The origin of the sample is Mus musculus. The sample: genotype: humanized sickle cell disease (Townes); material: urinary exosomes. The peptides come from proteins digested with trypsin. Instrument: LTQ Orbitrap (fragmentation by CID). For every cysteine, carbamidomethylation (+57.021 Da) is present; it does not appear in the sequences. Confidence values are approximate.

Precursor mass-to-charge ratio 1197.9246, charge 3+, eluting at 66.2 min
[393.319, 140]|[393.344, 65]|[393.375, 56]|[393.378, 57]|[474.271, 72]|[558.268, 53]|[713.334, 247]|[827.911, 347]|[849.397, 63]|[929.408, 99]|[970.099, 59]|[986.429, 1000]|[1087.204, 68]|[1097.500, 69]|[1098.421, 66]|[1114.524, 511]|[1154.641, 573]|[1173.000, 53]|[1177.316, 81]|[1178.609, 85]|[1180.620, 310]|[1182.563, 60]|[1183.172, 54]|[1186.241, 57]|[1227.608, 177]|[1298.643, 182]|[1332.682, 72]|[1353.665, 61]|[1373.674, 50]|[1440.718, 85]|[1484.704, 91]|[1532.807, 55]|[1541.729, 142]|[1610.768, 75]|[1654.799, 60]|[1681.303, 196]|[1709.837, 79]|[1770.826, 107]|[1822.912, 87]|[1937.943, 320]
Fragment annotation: 713.334 = y6; 929.408 = y8; 986.429 = y9; 1114.524 = y10; 1227.608 = y11; 1298.643 = y12; 1484.704 = y14; 1541.729 = y15; 1654.799 = y16; 827.911 = y16^2+; 849.397 = b7; 1353.665 = b11; 1610.768 = b13; 1709.837 = b14; 1822.912 = b15; 1937.943 = b16; 1097.500 = y10-NH3
Ranking:
1. WFSQGSRPFIFQEVIDLGGEAIKGSEYFGNGR (prob. 0.90)
Formula: C165H239N43O48; Calculated mass: 3590.7583 Da; Precursor mass error: -1.8 ppm; Share of listed intensity explained: 59%; Bonds covered: 14 of 31; Measured neutral mass: 3590.752 Da; Order not shown by the fragments: W1-R7, P8-F11, Q12-E13, G19-E20, S25-E26, Y27-R32